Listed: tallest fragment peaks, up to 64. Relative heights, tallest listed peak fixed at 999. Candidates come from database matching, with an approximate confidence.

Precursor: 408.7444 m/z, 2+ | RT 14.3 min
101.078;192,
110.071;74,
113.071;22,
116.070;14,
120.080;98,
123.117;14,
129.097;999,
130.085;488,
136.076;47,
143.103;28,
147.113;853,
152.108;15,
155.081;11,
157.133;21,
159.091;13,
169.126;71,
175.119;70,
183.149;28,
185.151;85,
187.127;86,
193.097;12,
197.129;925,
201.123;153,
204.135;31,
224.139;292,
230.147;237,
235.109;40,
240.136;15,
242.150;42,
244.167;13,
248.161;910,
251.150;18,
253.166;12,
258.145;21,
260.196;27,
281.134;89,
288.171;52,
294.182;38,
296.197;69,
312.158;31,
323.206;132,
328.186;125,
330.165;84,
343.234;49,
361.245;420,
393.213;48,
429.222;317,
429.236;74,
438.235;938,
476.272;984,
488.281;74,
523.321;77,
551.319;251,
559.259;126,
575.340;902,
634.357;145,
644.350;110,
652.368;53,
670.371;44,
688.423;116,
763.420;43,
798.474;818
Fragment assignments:
- 147.113: y1 +K
- 248.161: y2 +T
- 361.245: y3 +I
- 476.272: y4 +D
- 575.340: y5 +V
- 288.171: y5++
- 688.423: y6 +L
- 242.150: b2 +QL
- 670.371: b6
- 130.085: y1-NH3
- 230.147: y2-H2O
- 343.234: y3-H2O
- 224.139: b2-H2O
- 323.206: b3-H2O
- 438.235: b4-H2O
- 551.319: b5-H2O
- 652.368: b6-H2O
- 328.186: int LVD
- 330.165: int DIT
- 429.236: int VDIT
Top hit: QLVDITK [confident]
Chemical formula: C36H65N9O12
Monoisotopic mass: 815.4753 Da
Mass error: -1.2 ppm
Matched intensity: 58%
Cleavages seen: 6 of 6
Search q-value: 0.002
Observed mass: 815.474 Da
Order taken from the database: none

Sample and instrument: Digested with trypsin.